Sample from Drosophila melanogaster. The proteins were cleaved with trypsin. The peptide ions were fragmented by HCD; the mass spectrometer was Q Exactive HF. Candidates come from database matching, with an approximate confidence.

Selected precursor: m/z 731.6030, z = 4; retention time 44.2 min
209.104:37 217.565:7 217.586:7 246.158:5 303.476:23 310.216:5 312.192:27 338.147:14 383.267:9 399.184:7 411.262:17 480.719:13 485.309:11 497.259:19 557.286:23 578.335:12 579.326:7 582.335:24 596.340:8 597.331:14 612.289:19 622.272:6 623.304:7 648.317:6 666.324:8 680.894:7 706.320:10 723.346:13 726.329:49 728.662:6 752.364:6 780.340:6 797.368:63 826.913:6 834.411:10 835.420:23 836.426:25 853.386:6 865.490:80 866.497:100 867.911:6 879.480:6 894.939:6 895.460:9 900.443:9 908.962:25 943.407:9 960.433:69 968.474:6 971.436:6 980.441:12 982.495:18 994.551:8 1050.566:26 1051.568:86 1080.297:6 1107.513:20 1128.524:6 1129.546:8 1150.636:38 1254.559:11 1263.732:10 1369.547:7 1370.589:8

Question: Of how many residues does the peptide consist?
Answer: It has 26 residues.

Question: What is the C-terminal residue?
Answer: Arginine (R)

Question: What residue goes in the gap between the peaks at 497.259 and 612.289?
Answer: The spacing comes out at 115.030. That corresponds to aspartate (D), residue mass 115.027.

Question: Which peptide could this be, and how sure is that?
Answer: AHENTLGIKPEHGGLDFFYANDNHAR (secure)

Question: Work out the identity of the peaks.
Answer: 246.16 y2; 497.26 y4; 612.29 y5; 726.33 y6; 797.37 y7; 399.18 y7++; 960.43 y8; 480.72 y8++; 1107.51 y9; 1254.56 y10; 980.44 y17++; 1129.55 y20++; 209.10 b2; 338.15 b3; 666.32 b6; 723.35 b7; 836.43 b8; 835.42 b16++; 557.29 b16+++; 908.96 b17++; 982.50 b18++; 780.34 y7-NH3; 943.41 y8-NH3; 971.44 y17-H2O++; 648.32 b6-H2O; 706.32 b7-NH3; 826.91 b16-NH3++; 900.44 b17-NH3++

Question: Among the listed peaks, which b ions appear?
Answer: b2, b3, b6, b7, b8, b16, b17 and b18.